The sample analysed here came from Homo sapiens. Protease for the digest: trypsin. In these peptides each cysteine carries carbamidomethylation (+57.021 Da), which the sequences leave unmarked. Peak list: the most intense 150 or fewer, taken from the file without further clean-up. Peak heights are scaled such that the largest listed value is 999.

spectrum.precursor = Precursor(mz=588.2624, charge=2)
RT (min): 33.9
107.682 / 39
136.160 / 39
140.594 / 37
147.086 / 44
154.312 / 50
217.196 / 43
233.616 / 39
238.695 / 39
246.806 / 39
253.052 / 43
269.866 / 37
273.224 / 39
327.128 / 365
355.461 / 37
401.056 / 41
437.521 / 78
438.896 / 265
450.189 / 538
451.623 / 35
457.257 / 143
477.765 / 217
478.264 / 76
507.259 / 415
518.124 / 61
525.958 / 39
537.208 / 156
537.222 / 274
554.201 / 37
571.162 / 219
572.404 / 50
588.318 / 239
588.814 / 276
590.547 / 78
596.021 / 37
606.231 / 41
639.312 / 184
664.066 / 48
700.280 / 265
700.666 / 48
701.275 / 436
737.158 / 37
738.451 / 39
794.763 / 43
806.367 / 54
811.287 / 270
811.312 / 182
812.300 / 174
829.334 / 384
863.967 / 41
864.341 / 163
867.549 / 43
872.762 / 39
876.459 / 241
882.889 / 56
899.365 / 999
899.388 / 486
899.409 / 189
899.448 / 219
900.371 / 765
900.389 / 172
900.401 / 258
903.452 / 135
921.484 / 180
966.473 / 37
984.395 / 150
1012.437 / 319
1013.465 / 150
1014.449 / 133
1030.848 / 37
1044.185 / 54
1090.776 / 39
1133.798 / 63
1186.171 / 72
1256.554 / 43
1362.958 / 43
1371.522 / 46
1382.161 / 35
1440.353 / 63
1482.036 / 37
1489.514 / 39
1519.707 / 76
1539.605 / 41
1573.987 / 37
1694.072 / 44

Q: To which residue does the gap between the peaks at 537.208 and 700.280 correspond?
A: Delta = 163.072; match: tyrosine (Y) (residue mass 163.063).

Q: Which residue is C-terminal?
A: Lysine (K)

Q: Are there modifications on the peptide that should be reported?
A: Yes, the peptide bears phosphorylation on Y6.

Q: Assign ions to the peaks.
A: y6^2 = 450.189, y3 = 537.208, b5 = 639.312, y4 = 700.280, y5-NH3 = 811.312, b6-H2O = 864.341, y6 = 899.365, y7 = 1012.437

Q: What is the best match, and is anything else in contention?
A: YLAQYY[Phospho]FK
Est. probability: 90%

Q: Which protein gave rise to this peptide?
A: Cell division cycle protein 23 homolog (CDC23, Q9UJX2), residues 515 to 522.